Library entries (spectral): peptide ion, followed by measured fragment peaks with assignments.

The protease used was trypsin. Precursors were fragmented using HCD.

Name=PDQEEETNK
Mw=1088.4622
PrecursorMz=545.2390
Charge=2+
(992.4171,999) = y8
(129.1022,750) = y1-H2O
(213.0871,630) = b2
(185.0922,529) = a2
(341.1458,338) = b3
(860.3636,328) = y7-NH3
(362.2037,327) = y3
(877.3903,326) = y7
(749.3318,307) = y6
(261.1559,294) = y2
(147.1129,260) = y1
(620.2888,252) = y5
(226.1189,238)
(491.2464,187) = y4
(470.1883,184) = b4
(130.0863,173) = y1-NH3
(599.2307,171) = b5
(101.0710,146) = immonium Q
(859.3799,138) = y7-H2O
(244.0931,128) = DQ internal
(244.1292,125) = y2-NH3
(241.0821,119) = EE-H2O internal
(975.3912,113) = y8-NH3
(974.4057,106) = y8-H2O
(259.0927,94) = EE internal
(728.2742,93) = b6
(473.2357,92) = y4-H2O
(731.3230,88) = y6-H2O
(230.1139,87) = QE-CO internal
(602.2791,87) = y5-H2O
(373.1356,85) = DQE internal
(370.1242,81) = EEE-H2O internal
(502.1778,79) = DQEE internal
(258.1086,71) = QE internal
(430.1935,68) = y7-H2O^2
(536.7262,67) = p-NH3^2
(102.0551,65) = immonium E
(453.1610,64) = b4-NH3
(957.3811,64)
(313.1508,62) = a3
(342.1295,59)
(209.0922,56)
(327.1663,56)
(582.2051,54) = b5-NH3
(345.1767,53) = y3-NH3
(387.1517,51) = QEE internal
(842.3534,50)
(442.1935,50) = a4
(536.2369,49) = p-H2O^2
(581.2210,48) = b5-H2O
(324.1193,48) = b3-NH3
(811.3127,48) = b7-H2O
(167.0818,47)
(216.0981,47) = TN internal
(133.0608,45)
(388.1345,44) = EEE internal
(714.2518,44)
(452.1790,43) = b4-H2O
(141.1023,41)
(195.0770,40) = b2-H2O
(471.1712,37)
(631.2203,37)
(485.1499,37)
(571.2366,37) = a5
//
P(correct): 99%